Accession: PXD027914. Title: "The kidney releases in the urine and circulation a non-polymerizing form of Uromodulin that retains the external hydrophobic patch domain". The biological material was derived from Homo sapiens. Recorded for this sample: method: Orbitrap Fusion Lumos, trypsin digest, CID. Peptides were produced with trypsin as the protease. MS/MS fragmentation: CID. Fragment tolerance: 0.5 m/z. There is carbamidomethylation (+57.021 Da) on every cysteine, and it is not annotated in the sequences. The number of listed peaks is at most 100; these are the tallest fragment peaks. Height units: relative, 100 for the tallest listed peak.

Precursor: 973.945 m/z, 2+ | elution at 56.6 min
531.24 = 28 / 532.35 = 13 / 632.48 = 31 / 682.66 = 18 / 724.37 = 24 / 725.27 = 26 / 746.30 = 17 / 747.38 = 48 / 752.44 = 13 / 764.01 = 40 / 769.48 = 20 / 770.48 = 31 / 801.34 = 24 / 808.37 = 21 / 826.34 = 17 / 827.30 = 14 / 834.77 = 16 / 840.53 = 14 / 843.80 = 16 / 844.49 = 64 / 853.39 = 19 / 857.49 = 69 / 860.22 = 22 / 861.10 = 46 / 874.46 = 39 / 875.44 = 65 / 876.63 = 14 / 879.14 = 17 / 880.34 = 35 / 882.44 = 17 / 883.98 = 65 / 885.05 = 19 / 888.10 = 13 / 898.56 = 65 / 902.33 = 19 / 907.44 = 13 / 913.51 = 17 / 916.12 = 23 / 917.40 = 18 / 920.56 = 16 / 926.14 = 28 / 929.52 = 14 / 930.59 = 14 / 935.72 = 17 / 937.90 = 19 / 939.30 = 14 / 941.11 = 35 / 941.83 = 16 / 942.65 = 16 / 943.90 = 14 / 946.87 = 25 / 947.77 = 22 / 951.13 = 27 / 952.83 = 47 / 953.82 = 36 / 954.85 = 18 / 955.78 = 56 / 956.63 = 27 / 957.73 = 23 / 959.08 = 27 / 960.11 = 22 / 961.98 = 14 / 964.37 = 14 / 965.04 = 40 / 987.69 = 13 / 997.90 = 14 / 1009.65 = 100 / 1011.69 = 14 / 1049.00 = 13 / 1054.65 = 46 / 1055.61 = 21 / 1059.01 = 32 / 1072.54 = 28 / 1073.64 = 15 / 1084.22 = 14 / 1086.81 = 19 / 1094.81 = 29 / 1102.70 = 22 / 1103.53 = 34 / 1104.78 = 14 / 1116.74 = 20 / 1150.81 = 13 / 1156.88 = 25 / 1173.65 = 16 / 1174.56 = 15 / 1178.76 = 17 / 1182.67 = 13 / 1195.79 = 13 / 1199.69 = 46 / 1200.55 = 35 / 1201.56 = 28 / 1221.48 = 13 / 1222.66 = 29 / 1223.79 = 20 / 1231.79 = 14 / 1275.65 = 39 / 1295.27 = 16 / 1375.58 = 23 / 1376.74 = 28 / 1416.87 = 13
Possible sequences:
#1 DGSPDVTTADIGAN(deam)TPDATK 0.95
Modified residues: deamidation on N14; Molecular formula: C79H127N21O36; Bonds covered: 9 of 19; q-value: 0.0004; Protein: N-acetylmuramoyl-L-alanine amidase (PGLYRP2, Q96PD5); Residues the ladder does not order: D1-G2, S3-V6, D10-I11, G12-A13, P16-K20
Fragment annotation:
m/z 875.44: y9
m/z 844.49: b9 or y17^2+
m/z 747.38: y7
m/z 965.04: p-18^2+
m/z 1275.65: y13
m/z 1103.53: y11
m/z 632.48: y6
m/z 531.24: y5
m/z 1376.74: y14
m/z 1072.54: b11
m/z 826.34: b9-18
m/z 1073.64: b11 M+1
m/z 1174.56: y12
m/z 876.63: y9 M+1
m/z 888.10: y18^2+
m/z 532.35: y5 M+1